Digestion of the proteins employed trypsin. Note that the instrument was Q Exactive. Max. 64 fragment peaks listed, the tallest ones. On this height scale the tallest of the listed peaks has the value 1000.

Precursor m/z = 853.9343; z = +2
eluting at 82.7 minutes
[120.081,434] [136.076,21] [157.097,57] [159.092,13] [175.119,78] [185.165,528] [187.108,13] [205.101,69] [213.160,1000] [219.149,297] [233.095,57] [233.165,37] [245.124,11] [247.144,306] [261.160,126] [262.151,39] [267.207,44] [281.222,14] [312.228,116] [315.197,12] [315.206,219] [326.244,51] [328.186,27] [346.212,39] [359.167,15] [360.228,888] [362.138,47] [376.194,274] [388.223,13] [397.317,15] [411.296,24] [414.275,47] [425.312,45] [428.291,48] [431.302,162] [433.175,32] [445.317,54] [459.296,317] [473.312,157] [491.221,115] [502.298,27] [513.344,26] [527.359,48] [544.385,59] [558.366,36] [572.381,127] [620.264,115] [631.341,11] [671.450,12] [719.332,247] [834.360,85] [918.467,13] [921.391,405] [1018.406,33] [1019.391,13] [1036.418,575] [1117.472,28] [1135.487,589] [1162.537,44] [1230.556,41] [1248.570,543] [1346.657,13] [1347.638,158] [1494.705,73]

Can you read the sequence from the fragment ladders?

The 2+ precursor ion, m/z 853.9343, has neutral mass 1705.854 Da.

y ladder, read from the C-terminal end, beginning with water plus a proton (19.018):
y1 175.119: +156.101 = R
y2 262.151: +87.032 = S
y3 376.194: +114.043 = N
y4 491.221: +115.027 = D
y5 620.264: +129.043 = E
y6 719.332: +99.068 = V
y7 834.360: +115.028 = D
y8 921.391: +87.031 = S
y9 1036.418: +115.027 = D
y10 1135.487: +99.069 = V
y11 1248.570: +113.083 = L/I
y12 1347.638: +99.068 = V
y13 1494.705: +147.067 = F
From the final y ion to the full peptide (MH+): 212.16 = possibly L/I + V (order not shown)

b ions read from the N-terminal end; the starting point is a proton (1.007):
b2 213.160: +212.153 = possibly L/I + V (order not shown)
b3 360.228: +147.068 = F
b4 459.296: +99.068 = V
b5 572.381: +113.085 = L/I
b6 671.450: +99.069 = V

These singly charged ions give only part of the sequence: <212.153>FVLVDSDVEDNSR. Leu and Ile weigh the same, so both are written L.

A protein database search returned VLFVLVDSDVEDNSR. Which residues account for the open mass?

212.153 = VL (calculated 212.152)
Whole peptide: calculated 1705.852 Da, measured 1705.854.

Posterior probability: 0.99
Ion assignments: 213.160 is b2 | 360.228 is b3 | 1135.487 is y10 | 1036.418 is y9 | 1248.570 is y11 | 185.165 is a2 | 120.081 is F immonium | 921.391 is y8 | 459.296 is b4 | 247.144 is internal FV | 219.149 is internal FV-CO | 376.194 is y3 | 719.332 is y6 | 431.302 is a4 | 1347.638 is y12 | 473.312 is internal LFVL | 572.381 is b5 | 261.160 is internal LF | 312.228 is internal VLV | 620.264 is y5 | 491.221 is y4 | 834.360 is y7 | 175.119 is y1 | 1494.705 is y13 | 544.385 is a5 | 1230.556 is y11-H2O | 262.151 is y2 | 233.165 is internal LF-CO | 1018.406 is y9-H2O | 1117.472 is y10-H2O | 328.186 is internal LVD | 359.167 is y3-NH3 | 1019.391 is y9-NH3 | 671.450 is b6 | 245.124 is y2-NH3